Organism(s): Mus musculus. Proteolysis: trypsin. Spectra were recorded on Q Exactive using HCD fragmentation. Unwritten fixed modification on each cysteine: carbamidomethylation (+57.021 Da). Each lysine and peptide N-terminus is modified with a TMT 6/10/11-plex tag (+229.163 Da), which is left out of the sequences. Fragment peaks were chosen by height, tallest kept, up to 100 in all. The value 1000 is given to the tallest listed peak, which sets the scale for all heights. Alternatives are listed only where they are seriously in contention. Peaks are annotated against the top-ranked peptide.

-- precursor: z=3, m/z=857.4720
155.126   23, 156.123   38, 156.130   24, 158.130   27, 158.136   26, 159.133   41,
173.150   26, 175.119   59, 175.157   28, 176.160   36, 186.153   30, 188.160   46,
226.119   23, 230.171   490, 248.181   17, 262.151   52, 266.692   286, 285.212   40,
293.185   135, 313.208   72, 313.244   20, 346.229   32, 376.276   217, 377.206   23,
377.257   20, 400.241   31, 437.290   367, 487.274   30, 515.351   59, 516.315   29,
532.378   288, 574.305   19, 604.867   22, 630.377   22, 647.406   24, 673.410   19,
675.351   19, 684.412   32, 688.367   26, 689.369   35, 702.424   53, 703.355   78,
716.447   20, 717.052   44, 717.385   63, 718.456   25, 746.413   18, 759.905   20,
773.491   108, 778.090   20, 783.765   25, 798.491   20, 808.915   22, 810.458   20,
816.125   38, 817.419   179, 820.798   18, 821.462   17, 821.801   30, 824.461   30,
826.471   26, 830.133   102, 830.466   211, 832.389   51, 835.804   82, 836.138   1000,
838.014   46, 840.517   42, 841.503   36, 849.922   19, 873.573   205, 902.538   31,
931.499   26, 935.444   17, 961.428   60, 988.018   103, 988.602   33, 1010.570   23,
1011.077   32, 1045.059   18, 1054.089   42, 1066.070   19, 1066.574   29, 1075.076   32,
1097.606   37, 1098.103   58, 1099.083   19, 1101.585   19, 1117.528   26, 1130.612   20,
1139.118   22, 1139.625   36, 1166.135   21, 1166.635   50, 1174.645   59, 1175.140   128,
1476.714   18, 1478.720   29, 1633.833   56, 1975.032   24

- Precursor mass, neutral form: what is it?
  Neutral mass = 3 × (m/z − 1.00728) = 2569.394 Da.

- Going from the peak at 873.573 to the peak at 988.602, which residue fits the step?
  Subtraction gives 115.029, which matches the residue mass of aspartate (D) (115.027).

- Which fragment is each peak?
  376.276 y1, 532.378 y2, 266.692 y2^2+, 647.406 y3, 873.573 y5, 437.290 y5^2+, 988.602 y6, 773.491 y9^2+, 838.014 y10^2+, 902.538 y11^2+, 1010.570 y13^2+, 1054.089 y14^2+, 1097.606 y15^2+, 377.206 b1, 515.351 y2-NH3, 630.377 y3-NH3, 400.241 b2-CH4SO, 487.274 b3-CH4SO, 574.305 b4-CH4SO, 832.389 b6-CH4SO, 961.428 b7-CH4SO, 1633.833 b11-CH4SO, 1975.032 b14-CH4SO, 836.138 parent-CH4SO^3+, 673.410 int. SKID, 230.171 tag ion, 1011.077 y13^2+ isotope, 1098.103 y15^2+ isotope

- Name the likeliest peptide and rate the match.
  {"M(+15.99)SSSEEESKIDLLDRK": 0.99}

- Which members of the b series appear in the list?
  b1.

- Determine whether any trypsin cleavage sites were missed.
  The sequence shows 2: after K9 and R15.